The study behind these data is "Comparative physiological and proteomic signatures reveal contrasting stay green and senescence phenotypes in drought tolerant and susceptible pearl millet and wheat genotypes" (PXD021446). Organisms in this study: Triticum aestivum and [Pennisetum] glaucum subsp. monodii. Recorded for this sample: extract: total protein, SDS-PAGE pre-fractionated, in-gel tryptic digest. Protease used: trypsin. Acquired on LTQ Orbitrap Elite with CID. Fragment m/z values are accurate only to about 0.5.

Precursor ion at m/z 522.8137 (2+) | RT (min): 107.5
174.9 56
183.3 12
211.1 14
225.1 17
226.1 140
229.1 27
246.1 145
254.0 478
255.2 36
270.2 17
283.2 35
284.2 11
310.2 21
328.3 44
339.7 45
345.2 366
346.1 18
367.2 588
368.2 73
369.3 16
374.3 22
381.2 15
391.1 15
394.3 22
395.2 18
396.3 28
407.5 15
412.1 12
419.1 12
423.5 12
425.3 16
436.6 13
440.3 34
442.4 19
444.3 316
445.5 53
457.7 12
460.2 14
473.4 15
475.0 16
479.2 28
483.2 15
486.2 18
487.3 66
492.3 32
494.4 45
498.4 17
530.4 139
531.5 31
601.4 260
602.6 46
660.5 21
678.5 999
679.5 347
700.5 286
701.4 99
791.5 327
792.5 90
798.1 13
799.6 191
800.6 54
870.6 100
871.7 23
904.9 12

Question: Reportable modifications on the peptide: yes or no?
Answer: Yes, as follows: carbamylation on the N-terminus.

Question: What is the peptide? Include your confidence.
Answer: (+43.01)-PILYAVVAR (90%)

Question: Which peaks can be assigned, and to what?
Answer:
678.5,y6+
367.2,b3+
254.0,b2+
345.2,y3+
679.5,y6+ isotope
791.5,y7+
444.3,y4+
700.5,b6+
601.4,b5+
799.6,b7+
246.1,y2+
226.1,a2+
530.4,b4+
870.6,b8+
701.4,b6+ isotope
792.5,y7+ isotope
368.2,b3+ isotope
800.6,b7+ isotope
445.5,y4+ isotope
602.6,b5+ isotope
339.7,y6++
328.3,y3-NH3+
531.5,b4+ isotope
396.3,y7++
229.1,y2-NH3+
871.7,b8+ isotope
660.5,y6-H2O+